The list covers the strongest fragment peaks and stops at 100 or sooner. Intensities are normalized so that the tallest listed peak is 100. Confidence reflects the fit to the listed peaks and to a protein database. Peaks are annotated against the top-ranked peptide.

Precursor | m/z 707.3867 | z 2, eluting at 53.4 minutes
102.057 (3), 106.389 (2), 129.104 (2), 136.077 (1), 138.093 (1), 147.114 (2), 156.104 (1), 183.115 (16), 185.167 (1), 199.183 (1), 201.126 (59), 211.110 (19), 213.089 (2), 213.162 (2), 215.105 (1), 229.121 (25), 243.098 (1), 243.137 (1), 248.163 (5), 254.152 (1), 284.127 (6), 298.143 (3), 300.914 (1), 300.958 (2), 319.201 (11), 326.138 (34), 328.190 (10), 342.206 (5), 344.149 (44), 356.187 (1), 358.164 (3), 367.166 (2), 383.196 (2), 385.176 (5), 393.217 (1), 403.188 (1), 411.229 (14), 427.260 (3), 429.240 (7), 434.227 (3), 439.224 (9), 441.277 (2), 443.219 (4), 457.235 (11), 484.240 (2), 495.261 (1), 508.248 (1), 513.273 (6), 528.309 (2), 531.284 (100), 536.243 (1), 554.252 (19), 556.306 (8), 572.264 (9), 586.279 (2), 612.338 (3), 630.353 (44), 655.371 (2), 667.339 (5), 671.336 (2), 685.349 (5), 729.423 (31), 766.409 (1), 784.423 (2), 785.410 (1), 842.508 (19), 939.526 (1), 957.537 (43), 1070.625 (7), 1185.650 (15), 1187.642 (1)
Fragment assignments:
531.284	y5
201.126	a2
630.353	y6
344.149	b3
957.537	y9
326.138	b3-H2O
729.423	y7
229.121	b2
842.508	y8
554.252	b5-H2O
211.110	b2-H2O
1185.650	y11
411.229	internal VVPD
319.201	y3
457.235	b4
328.190	internal VDI
439.224	b4-H2O
572.264	b5
1070.625	y10
429.240	a4
513.273	y5-H2O
284.127	internal PDA
685.349	b6
342.206	internal IDL
385.176	internal PDAT
667.339	b6-H2O
248.163	y2
443.219	internal VDID
427.260	internal DLVV
102.057	a1
612.338	y6-H2O
434.227	y4
129.104	y1-H2O
784.423	b7
441.277	internal IDLV
147.114	y1
213.162	internal LV
383.196	internal VPDA
213.089	internal PD
939.526	y9-H2O
215.105	internal VD
766.409	b7-H2O
185.167	internal LV-CO
Suggested sequence: EVDIDLVVPDATK (confident, 99%)
Chemical formula: C62H104N14O23 | Backbone bonds with an ion: 11 of 12 | Protein: UvrABC system protein A (uvrA, A0A9Q3SZ75) | Location: 294-306 | Precursor neutral mass: 1412.759 Da | Order not shown by the fragments: E1-V2

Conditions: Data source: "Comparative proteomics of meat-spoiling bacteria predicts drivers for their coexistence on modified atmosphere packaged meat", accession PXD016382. Cleaved with trypsin. The instrument in this experiment was Q Exactive HF-X; ions were fragmented by HCD.